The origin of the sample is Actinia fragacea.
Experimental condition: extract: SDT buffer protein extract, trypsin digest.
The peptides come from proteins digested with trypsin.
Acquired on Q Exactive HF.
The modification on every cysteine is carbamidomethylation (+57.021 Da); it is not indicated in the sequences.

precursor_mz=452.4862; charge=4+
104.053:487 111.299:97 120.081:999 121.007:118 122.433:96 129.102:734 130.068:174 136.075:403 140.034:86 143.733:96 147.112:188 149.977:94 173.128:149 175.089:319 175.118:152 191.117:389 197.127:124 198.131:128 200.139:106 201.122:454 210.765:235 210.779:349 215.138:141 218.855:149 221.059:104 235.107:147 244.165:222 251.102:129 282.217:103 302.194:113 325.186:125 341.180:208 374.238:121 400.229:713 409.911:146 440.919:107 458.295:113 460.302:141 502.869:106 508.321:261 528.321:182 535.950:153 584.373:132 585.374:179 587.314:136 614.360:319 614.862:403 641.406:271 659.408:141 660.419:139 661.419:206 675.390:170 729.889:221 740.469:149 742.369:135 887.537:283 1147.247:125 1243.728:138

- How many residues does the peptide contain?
  15 residues in total.

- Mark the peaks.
  y_1 +R 175.118
y_3 +PQ 400.229
y_4 +K 528.321
y_5 +L 641.406
y_6 +V 740.469
y_7 +F 887.537
y_8^2 +K 508.321
y_10^2 +PD 614.360
y_10^3 409.911
a_2 175.089
internal-PDK 341.180
internal-PDKFV 587.314
Imm-M 104.053
Imm-F 120.081
y_10^2 M+1 614.862

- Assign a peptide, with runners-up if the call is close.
  MAFDDPDKFVLKPQR, 0.99

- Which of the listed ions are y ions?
  y1, y3, y4, y5, y6, y7, y8 and y10.

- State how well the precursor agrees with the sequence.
  The calculated m/z comes out at 452.4856, for an error of +1.2 ppm.

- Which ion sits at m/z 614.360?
  That's y_10^2 at m/z 614.360, in other words the last 10 residues (PDKFVLKPQR), charge 2+.

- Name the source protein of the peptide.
  Glutathione synthetase (LOC116300109, A0A6P8IDZ1, Actinia tenebrosa), residues 375 to 389.